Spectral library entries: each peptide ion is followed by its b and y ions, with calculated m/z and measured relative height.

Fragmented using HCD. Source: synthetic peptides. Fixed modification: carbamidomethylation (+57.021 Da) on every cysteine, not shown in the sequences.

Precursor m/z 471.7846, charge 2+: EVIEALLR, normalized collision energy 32
175.119 [301] <y1>
229.118 [218] <b2>
288.203 [109] <y2>
301.187 [16] <y5++>
342.202 [33] <b3>
357.729 [18] <y6++>
401.287 [145] <y3>
407.263 [2] <y7++>
472.324 [999] <y4>
542.282 [2] <b5>
601.367 [743] <y5>
714.451 [540] <y6>
813.519 [8] <y7>

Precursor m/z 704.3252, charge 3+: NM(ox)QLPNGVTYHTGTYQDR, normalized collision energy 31
175.119 [452] <y1>
262.086 [617] <b2>
370.172 [11] <y6++>
390.144 [482] <b3>
503.228 [106] <b4>
570.757 [23] <y9++>
581.268 [62] <y4>
600.281 [14] <b5>
621.281 [66] <y10++>
670.815 [77] <y11++>
682.315 [152] <y5>
699.326 [139] <y12++>
714.324 [29] <b6>
739.337 [174] <y6>
756.347 [131] <y13++>
804.874 [999] <y14++>
840.385 [181] <y7>
861.416 [272] <y15++>
870.414 [31] <b8>
911.415 [6] <b16++>
925.445 [51] <y16++>
971.461 [22] <b9>
977.444 [289] <y8>
1140.507 [200] <y9>
1241.555 [268] <y10>
1340.623 [7] <y11>
1511.687 [42] <y13>
1608.740 [45] <y14>

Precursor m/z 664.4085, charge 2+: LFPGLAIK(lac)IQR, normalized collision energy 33
175.119 [302] <y1>
261.160 [262] <b2>
303.178 [130] <y2>
416.262 [178] <y3>
534.332 [801] <y9++>
616.378 [463] <y4>
729.462 [544] <y5>
800.499 [972] <y6>
913.583 [345] <y7>
970.604 [790] <y8>
1067.657 [999] <y9>

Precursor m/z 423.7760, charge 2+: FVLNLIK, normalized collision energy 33
147.113 [366] <y1>
247.144 [232] <b2>
260.197 [398] <y2>
373.281 [205] <y3>
487.324 [248] <y4>
587.355 [42] <b5>
600.408 [999] <y5>
699.476 [235] <y6>

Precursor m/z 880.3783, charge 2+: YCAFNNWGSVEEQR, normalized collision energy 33
175.119 [264] <y1>
303.178 [252] <y2>
324.101 [395] <b2>
395.138 [317] <b3>
432.220 [193] <y3>
542.207 [33] <b4>
561.263 [240] <y4>
660.331 [120] <y5>
747.363 [227] <y6>
804.385 [999] <y7>
990.464 [519] <y8>
1104.507 [334] <y9>
1218.550 [549] <y10>
1365.618 [329] <y11>
1436.655 [445] <y12>

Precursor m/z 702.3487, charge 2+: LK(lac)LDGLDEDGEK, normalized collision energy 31
147.113 [569] <y1>
276.155 [148] <y2>
314.207 [890] <b2>
333.177 [308] <y3>
403.182 [119] <y7++>
414.229 [10] <b7++>
427.292 [88] <b3>
448.204 [341] <y4>
577.246 [174] <y5>
645.807 [14] <y11++>
692.273 [349] <y6>
805.357 [52] <y7>
862.379 [780] <y8>
977.406 [456] <y9>
1090.490 [999] <y10>
1128.542 [20] <b10>
1257.584 [49] <b11>
1290.606 [25] <y11>